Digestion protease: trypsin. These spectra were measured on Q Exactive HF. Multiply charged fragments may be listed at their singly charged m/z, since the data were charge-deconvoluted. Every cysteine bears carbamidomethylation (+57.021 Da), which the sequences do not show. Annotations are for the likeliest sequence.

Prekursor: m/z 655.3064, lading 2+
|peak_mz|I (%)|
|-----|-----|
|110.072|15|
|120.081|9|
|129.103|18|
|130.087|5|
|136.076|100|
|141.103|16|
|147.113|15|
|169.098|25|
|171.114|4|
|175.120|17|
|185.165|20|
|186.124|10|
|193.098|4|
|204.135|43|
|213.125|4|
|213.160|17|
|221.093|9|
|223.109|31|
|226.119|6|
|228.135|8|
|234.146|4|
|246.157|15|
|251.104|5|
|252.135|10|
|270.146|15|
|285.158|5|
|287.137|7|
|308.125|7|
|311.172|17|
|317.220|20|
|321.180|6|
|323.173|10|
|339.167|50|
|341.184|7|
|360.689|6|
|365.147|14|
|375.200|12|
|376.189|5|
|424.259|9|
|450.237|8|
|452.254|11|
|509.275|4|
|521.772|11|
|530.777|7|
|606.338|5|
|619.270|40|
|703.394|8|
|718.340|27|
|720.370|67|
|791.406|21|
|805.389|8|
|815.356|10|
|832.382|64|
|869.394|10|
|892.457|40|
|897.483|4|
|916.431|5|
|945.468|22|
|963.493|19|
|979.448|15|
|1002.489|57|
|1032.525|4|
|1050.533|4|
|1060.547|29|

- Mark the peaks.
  {"imm(Y)": 136.076, "y1": 175.120, "y2": 246.157, "GLN internal": 285.158, "b3": 308.125, "b4": 365.147, "y3": 375.200, "y5": 619.270, "y6": 718.340, "y7-NH3": 815.356, "y7": 832.382, "y8": 945.468, "y9": 1002.489}

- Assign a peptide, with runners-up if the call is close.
  SGYGLNVEDEAR
Probability: 99%

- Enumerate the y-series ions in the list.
  y1, y2, y3, y5, y6, y7, y8 and y9.